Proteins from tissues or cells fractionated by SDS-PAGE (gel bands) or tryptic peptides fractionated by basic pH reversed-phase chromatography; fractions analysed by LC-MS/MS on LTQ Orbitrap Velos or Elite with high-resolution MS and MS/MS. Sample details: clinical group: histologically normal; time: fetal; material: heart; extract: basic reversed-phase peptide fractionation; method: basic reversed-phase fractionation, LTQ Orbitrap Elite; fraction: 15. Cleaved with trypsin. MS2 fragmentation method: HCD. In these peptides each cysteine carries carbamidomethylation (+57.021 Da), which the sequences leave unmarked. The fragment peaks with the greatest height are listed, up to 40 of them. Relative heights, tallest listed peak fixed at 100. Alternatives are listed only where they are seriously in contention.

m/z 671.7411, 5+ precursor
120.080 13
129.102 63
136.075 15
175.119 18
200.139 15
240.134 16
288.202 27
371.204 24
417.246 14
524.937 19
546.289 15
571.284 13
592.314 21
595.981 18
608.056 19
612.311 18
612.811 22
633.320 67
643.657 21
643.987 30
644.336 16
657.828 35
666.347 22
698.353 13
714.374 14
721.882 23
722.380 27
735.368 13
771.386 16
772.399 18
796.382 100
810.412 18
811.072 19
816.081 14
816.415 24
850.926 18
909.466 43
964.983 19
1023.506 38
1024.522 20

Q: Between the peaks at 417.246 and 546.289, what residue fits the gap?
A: It works out to 129.043, which fits glutamate (E) (residue mass 129.043).

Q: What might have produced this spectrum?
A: RVDAENRLQTMKEELDFQKNIYSEELR [confident]

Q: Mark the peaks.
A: 796.382 = y6 | 633.320 = y5 | 909.466 = y7 | 1023.506 = y8 | 657.828 = b11^2 | 643.987 = b16^3 isotope | 722.380 = b12^2 isotope | 288.202 = y2 | 371.204 = b3 | 816.415 = b20^3 isotope | 721.882 = b12^2 | 643.657 = b16^3 | 592.314 = b10^2 | 964.983 = b16^2 | 175.119 = y1 | 850.926 = b14^2 | 771.386 = y12^2 | 136.075 = immonium Y | 546.289 = y4 | 816.081 = b20^3 | 417.246 = y3 | 571.284 = b5 | 120.080 = b2-NH3^2 | 735.368 = b18^3

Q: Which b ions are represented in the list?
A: b3, b5, b10, b11, b12, b14, b16, b18 and b20.

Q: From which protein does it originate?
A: Prelamin-A/C (LMNA, P02545), residues 190 to 216.